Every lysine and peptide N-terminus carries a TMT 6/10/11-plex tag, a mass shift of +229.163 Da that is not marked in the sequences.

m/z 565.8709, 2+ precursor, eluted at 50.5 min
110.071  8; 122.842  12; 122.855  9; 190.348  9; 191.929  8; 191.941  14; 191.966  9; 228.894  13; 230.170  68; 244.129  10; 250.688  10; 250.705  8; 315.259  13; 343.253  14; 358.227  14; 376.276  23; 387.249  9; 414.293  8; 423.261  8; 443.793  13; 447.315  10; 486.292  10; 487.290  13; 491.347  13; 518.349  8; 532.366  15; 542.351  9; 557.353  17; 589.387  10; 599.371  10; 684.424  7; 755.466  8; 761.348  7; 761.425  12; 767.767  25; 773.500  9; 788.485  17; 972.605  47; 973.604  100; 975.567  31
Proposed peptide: LAQAAAK
Confidence: firm, 99%
Also possible: none
Molecular formula: C45[13C]8H93N11[15N]2O13; Theoretical neutral mass: 1129.7225 Da; Precursor error: +4.2 ppm; Bond coverage: 6 of 6; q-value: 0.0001; Precursor neutral mass: 1129.727 Da; Residues the ladder does not order: none
Assignments: 230.170 is intact tag, 315.259 is a1, 343.253 is b1, 376.276 is y1, 414.293 is b2, 447.315 is y2, 518.349 is y3, 542.351 is b3, 557.353 is precursor-NH3 2+, 589.387 is y4, 684.424 is b5, 755.466 is b6, 788.485 is y6

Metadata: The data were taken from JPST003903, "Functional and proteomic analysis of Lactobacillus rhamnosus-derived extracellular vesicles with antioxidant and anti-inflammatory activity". Sample organism: Lacticaseibacillus rhamnosus. Sample details: strain: BS-Pro-8 (KCTC 15876BP); material: bacterial vesicles (extracellular vesicles and cell-derived vesicles, pooled); method: TMT 6-plex, nano-LC C18, Orbitrap Exploris 480; tmt channels: extracellular vesicles and cell-derived vesicles. Enzyme used for proteolysis: trypsin. Ions fragmented via HCD.